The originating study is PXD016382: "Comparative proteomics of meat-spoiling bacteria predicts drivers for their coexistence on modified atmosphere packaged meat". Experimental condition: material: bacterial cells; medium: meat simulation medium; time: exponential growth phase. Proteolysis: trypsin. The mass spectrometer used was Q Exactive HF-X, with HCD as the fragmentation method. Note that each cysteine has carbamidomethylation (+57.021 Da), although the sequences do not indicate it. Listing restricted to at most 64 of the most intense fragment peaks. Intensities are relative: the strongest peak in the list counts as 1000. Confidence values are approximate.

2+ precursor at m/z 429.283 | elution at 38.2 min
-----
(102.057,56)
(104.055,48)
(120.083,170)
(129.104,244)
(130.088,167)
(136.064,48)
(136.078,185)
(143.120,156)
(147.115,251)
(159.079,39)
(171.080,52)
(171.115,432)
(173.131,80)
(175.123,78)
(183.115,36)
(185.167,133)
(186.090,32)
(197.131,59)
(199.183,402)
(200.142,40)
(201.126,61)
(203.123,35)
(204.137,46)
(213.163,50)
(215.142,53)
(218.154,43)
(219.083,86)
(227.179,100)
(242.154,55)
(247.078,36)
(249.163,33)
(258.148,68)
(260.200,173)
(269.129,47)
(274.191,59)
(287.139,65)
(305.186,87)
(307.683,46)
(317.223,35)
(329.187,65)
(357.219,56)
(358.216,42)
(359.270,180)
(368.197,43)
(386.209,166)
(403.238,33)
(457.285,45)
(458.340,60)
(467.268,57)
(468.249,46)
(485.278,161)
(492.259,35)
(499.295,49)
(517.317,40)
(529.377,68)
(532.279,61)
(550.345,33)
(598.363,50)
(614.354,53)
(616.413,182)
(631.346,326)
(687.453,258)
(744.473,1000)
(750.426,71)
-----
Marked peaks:
y8: 744.473
b2: 171.115
y7: 687.453
y1: 147.115
y1-H2O: 129.104
y6: 616.413
y3: 359.270
y2: 260.200
y1-NH3: 130.088
a2: 143.120
VL-CO internal: 185.167
SAV internal: 258.148
y5: 529.377
b4: 329.187
GASA internal: 287.139
y4: 458.340
SAVV internal: 357.219
b3: 242.154
b7: 598.363
VL internal: 213.163
b6: 499.295
AS internal: 159.079
Peptide: IGASAVVLK
ID confidence: high
Modifications: none | Calculated monoisotopic mass: 856.5382 Da | Cleavages seen: 8 of 8 | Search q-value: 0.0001 | Observed mass: 856.551 Da